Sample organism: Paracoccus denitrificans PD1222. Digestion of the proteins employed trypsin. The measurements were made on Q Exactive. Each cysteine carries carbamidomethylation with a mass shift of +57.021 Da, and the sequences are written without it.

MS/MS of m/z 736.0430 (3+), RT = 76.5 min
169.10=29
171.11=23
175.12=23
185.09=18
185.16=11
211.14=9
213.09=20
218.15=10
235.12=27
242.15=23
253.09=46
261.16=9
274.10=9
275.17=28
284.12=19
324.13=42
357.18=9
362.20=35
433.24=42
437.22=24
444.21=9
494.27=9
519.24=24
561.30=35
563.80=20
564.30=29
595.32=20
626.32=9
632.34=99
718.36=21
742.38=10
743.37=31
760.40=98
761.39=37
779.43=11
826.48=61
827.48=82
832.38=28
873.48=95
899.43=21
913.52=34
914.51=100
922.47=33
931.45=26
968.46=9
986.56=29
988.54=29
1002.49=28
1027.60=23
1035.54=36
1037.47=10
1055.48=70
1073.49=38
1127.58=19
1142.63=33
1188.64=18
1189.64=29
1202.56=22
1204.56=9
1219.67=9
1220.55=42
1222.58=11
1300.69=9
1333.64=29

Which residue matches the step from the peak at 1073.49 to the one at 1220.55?
The two peaks differ by 147.06; this matches phenylalanine (F), residue mass 147.07.

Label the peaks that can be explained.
{"218.15": "y2", "275.17": "y3", "362.20": "y4", "433.24": "y5", "561.30": "y6", "632.34": "y7", "760.40": "y8", "873.48": "y9", "986.56": "y10", "235.12": "b2", "899.43": "b8", "1073.49": "b10", "1220.55": "b11", "1333.64": "b12", "742.38": "y8-18", "743.37": "y8-17", "718.36": "b7-18", "968.46": "b9-18", "1055.48": "b10-18", "1202.56": "b11-18", "211.14": "internal PL", "242.15": "internal LQ", "261.16": "internal FL"}

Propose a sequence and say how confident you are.
HPLATTDYSSFLLQAQASGAK, 99%

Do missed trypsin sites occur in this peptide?
The peptide contains none.

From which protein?
Amino acid/amide ABC transporter substrate-binding protein, HAAT family (Pden_1717, A1B2S0), residues 199 to 219.